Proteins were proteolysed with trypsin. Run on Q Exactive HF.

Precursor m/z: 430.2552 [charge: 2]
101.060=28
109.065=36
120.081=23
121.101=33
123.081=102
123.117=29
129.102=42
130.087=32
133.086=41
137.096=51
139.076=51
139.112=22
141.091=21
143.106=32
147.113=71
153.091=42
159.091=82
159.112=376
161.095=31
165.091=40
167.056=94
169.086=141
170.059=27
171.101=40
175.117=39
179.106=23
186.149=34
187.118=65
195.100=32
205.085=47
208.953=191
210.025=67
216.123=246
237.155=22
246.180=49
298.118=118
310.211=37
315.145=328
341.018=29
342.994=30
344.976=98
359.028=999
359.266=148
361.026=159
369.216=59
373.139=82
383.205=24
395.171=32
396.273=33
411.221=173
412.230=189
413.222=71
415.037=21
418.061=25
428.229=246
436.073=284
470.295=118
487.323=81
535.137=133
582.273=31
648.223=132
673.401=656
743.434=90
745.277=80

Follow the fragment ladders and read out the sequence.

The precursor m/z of 430.2552 at charge 2+ translates to a neutral mass of 858.496 Da.

y ladder from the C-terminus, baseline water + proton = 19.018:
y1 147.113: +128.095 = K
y2 246.180: +99.067 = V
y3 359.266: +113.086 = L/I
y4 487.323: +128.057 = Q
y5 673.401: +186.078 = W
From the last y ion to the whole peptide (MH+): 186.10 = possibly S + V (order not shown)

Sequence with mass gaps: (186.10 Da)WQLVK. Each L may be isoleucine.

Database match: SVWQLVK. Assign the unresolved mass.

SV weighs 186.100, for the gap of 186.10.
Calculated mass 858.496 Da; observed 858.496 Da.

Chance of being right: 98%
Matched peaks: y_1 +K at 147.113; y_2 +V at 246.180; y_3 +L at 359.266; y_4 +Q at 487.323; y_5 +W at 673.401; y_1-H2O at 129.102; y_1-NH3 at 130.087; y_4-NH3 at 470.295; a_2 at 159.112; internal-WQL at 428.229; immonium W at 159.091